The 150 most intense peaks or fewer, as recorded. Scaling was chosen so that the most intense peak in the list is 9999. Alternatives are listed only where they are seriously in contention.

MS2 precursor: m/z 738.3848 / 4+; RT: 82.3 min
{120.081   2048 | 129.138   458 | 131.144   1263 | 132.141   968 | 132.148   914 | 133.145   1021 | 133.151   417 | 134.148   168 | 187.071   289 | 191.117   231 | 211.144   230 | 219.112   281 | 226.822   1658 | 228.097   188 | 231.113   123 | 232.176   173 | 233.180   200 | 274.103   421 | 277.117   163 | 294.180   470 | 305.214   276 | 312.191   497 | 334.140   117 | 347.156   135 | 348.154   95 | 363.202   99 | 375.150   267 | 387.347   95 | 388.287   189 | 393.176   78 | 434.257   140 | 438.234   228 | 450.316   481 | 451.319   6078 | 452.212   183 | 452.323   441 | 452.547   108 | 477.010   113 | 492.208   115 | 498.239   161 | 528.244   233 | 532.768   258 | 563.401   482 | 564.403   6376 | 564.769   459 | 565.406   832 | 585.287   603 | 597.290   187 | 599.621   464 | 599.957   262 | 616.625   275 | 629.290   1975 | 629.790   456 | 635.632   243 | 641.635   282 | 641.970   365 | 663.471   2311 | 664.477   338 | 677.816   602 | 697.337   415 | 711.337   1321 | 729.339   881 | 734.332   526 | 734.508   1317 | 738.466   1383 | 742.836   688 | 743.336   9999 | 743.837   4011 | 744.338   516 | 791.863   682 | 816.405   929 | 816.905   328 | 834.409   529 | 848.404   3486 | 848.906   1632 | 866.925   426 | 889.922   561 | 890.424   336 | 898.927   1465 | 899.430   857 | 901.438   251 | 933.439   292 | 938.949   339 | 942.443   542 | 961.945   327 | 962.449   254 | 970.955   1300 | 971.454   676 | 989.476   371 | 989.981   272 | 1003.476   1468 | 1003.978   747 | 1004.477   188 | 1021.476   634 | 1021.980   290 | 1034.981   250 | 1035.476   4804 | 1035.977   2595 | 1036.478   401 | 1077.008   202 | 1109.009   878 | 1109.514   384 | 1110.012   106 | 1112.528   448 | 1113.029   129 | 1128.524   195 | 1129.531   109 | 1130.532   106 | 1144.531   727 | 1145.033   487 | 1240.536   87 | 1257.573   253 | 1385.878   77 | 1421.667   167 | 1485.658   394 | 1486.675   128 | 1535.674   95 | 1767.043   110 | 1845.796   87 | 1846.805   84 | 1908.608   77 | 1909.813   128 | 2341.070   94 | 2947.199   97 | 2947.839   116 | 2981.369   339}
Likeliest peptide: (tmtpro)-EM(ox)FREDEPMPLTSGEFAVLK(tmtpro), probability 0.99
Mods: a TMTpro tag on the N-terminus, oxidation on M2 and a TMTpro tag on K20
Theoretical neutral mass: 2949.5113 Da
Precursor mass error: -0.4 ppm
Cleavages seen: 15 of 19
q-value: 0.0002
Neutral mass: 2949.510 Da
Order not fixed by the main ion series: M2-D6
Ions assigned: imm F (120.081); tag reporter (129.138); tag reporter (131.144); tag reporter (132.141); tag reporter (132.148); tag reporter (133.145); tag reporter (133.151); tag reporter (134.148); int. GE (187.071); int. FA-CO (191.117); int. PL (211.144); int. FA (219.112); int. SGE (274.103); int. EF (277.117); int. PLT-H2O (294.180); cleaved tag (305.214); int. PLT (312.191); int. GEF (334.140); int. EFA (348.154); int. TSGE (375.150); b1 (434.257); y1 (451.319); y1 isotope (452.323); y2 (564.403); b6²⁺ (564.769); y2 isotope (565.406); int. PLTSGE (585.287); b7²⁺ (629.290); b7²⁺ isotope (629.790); y3 (663.471); y3 isotope (664.477); b8²⁺ (677.816); b9-H2O²⁺ (734.332); y4 (734.508); b9²⁺ (743.336); b9²⁺ isotope (743.837); b9²⁺ 2nd isotope (744.338); b10²⁺ (791.863); b11²⁺ (848.404); b11²⁺ isotope (848.906); b12-H2O²⁺ (889.922); b12-H2O²⁺ isotope (890.424); b12²⁺ (898.927); b12²⁺ isotope (899.430); b13-H2O²⁺ (933.439); b13²⁺ (942.443); b14-H2O²⁺ (961.945); b14-H2O²⁺ isotope (962.449); b14²⁺ (970.955); b14²⁺ isotope (971.454); b15²⁺ (1035.476); b15²⁺ isotope (1035.977); b15²⁺ 2nd isotope (1036.478); b16²⁺ (1109.009); b16²⁺ isotope (1109.514); b16²⁺ 2nd isotope (1110.012); b6 (1128.524); b6 isotope (1129.531); b6 2nd isotope (1130.532); b17²⁺ (1144.531); b17²⁺ isotope (1145.033); b7-NH3 (1240.536); b7 (1257.573); b9-CH4SO (1421.667); b9 (1485.658)

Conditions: Proteolysis was carried out with trypsin. The spectra were recorded on Orbitrap Fusion Lumos.